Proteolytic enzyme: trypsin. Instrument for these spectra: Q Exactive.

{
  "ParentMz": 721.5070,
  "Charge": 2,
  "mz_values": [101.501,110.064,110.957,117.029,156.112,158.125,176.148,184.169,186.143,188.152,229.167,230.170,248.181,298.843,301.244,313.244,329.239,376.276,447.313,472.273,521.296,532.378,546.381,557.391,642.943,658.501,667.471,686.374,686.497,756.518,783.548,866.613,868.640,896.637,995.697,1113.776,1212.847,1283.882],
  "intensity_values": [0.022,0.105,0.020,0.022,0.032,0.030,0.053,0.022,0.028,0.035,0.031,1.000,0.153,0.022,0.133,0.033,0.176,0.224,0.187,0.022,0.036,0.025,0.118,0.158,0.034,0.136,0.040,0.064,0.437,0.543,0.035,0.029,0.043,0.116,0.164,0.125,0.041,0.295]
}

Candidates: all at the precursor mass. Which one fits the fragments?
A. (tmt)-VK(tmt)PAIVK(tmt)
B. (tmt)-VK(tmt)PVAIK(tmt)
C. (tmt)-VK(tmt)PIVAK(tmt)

Option C. Matches among the b and y ions: 7 for A, 7 for B and 11 for C.

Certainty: secure, 99%
What each peak is: {"tag ion": 230.170, "y5": 756.518, "b2": 686.497, "y1": 376.276, "y2": 447.313, "b1": 329.239, "b5": 995.697, "y6²⁺": 557.391, "a2": 658.501, "a1": 301.244, "y6": 1113.776, "y3": 546.381, "b4": 896.637, "a4": 868.640, "int(K(tmt)PIV)": 667.471, "b3": 783.548}